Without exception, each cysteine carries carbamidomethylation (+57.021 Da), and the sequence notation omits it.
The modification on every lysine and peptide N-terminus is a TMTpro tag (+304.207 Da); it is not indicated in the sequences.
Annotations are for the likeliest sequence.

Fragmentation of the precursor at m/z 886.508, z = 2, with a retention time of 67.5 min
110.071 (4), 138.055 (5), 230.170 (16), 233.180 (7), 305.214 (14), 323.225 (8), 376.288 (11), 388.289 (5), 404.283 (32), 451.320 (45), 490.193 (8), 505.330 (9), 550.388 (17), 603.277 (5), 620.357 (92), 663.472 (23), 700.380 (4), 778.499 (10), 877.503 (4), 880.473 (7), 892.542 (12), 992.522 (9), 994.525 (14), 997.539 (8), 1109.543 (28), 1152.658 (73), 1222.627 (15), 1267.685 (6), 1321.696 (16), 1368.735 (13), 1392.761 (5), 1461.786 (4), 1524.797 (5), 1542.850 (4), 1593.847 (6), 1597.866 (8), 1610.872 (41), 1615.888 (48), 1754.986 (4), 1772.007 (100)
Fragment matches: 451.320 is y1; 550.388 is y2; 663.472 is y3; 778.499 is y4; 892.542 is y5; 1152.658 is y7; 1267.685 is y8; 1368.735 is y9; 404.283 is b1; 505.330 is b2; 620.357 is b3; 880.473 is b5; 994.525 is b6; 1109.543 is b7; 1222.627 is b8; 1321.696 is b9; 376.288 is a1; 877.503 is precursor-H2O²⁺; 1772.007 is precursor; 490.193 is int DPYN; 603.277 is int PYNDL; 305.214 is tag ion
Call: VTDPYNDLVK
How sure: firm
Modifications: only the fixed ones
Monoisotopic mass: 1771.0013 Da
Bonds covered: 8 of 9
Observed mass: 1771.001 Da
Residues the ladder does not order: P4-Y5

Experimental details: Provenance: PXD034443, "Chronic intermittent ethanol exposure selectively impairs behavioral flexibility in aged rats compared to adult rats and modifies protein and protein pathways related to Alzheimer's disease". Organism of origin: Rattus norvegicus. Digestion enzyme: trypsin. Run on Q Exactive HF.